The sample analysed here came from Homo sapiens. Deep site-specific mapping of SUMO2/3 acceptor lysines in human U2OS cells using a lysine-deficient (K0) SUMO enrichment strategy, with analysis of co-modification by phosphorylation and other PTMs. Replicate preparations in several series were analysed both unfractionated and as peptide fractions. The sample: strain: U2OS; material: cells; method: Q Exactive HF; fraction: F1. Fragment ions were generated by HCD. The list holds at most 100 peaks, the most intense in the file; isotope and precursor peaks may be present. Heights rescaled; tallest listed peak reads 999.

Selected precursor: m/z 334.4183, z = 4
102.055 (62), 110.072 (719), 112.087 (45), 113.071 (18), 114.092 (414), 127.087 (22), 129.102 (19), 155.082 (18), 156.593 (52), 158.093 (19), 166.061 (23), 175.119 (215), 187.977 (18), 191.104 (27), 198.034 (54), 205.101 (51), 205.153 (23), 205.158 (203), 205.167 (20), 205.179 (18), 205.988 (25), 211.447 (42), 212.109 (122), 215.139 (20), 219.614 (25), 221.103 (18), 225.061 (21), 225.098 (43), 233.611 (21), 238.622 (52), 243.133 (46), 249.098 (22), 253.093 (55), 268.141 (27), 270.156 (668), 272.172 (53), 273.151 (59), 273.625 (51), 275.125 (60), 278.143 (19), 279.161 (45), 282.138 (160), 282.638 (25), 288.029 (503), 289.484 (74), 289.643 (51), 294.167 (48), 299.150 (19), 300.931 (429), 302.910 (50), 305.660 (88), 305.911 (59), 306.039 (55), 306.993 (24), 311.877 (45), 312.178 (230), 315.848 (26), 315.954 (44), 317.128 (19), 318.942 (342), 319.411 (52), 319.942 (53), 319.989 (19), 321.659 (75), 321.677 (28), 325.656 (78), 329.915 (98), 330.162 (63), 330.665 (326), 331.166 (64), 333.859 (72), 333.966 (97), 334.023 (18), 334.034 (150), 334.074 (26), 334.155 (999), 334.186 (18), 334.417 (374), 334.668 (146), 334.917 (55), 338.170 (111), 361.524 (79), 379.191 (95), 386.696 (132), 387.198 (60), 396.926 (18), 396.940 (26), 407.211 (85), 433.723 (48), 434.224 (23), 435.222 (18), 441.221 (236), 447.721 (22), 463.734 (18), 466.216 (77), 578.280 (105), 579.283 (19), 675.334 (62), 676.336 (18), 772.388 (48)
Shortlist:
* DHRGPPPHEHR: secure
Mods: none; Monoisotopic mass: 1333.6388 Da; Precursor mass error: +3.9 ppm; Cleavages seen: 10 of 10; Protein match: Serine/threonine-protein phosphatase 1 regulatory subunit 10 (PPP1R10, Q96QC0); Position in protein: 871-881; Species: Homo sapiens; Residues whose order the peaks leave open: none
Fragment matches: 110.072 imm(H), 334.417 precursor++++, 330.665 b6++, 441.221 y3+, 312.178 y2+, 175.119 y1+, 282.138 b5++, 334.668 precursor++++ iso1, 386.696 y6++, 212.109 y3-H2O++, 338.170 y5++, 578.280 y4+, 329.915 precursor-H2O++++, 379.191 b7++, 305.660 y10++++, 407.211 y10+++, 361.524 y9+++, 466.216 b4+, 321.659 b6-H2O++, 331.166 b6++ iso1, 330.162 precursor-NH3++++, 102.055 imm(E), 675.334 y5+, 387.198 y6++ iso1, 305.911 y10++++ iso1, 253.093 b2+, 334.917 precursor++++ iso2, 156.593 y2++, 205.101 b3++, 273.625 b5-NH3++, 289.643 y4++, 294.167 y2-H2O+, 772.388 y6+, 112.087 imm(R-NH3), 225.098 a2+, 282.638 b5++ iso1, 127.087 internal GP-CO, 447.721 b8++, 233.611 b4++, 158.093 y1-NH3+, 579.283 y4+ iso1, 155.082 internal GP, 435.222 y7++, 463.734 y8++, 676.336 y5+ iso1